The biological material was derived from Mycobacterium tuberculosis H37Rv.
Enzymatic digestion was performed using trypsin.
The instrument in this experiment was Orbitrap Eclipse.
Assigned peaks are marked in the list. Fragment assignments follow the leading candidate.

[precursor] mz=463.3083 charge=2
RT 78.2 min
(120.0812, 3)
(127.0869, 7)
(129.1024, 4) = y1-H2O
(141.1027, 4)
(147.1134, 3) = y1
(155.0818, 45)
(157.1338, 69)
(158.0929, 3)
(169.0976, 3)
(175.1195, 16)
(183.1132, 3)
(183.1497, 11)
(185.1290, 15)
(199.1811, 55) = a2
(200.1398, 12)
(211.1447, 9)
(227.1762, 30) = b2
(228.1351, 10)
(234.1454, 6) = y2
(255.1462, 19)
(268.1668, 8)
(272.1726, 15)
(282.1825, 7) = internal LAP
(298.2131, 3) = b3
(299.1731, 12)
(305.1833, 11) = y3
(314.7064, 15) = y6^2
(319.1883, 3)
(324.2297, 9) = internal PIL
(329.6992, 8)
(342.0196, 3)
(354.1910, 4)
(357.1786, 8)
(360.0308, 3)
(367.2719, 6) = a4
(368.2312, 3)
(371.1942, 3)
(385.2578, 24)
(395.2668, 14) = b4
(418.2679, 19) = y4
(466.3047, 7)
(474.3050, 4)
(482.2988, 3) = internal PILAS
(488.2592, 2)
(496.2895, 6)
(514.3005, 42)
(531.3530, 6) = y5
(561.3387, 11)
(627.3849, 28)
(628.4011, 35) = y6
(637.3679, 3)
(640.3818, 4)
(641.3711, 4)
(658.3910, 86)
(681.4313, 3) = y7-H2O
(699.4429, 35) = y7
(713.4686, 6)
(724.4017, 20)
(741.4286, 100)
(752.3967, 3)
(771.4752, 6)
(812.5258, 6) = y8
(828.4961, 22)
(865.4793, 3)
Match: LLAPILASK
Probability: 0.99
Modified residues: none; Calculated monoisotopic mass: 924.6008 Da; Error: +1.3 ppm; Explained intensity: 28%; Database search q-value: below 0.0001; From protein: Protein Rv2993c (Rv2993c, I6Y276); Organism: Mycobacterium tuberculosis; Observed mass: 924.602 Da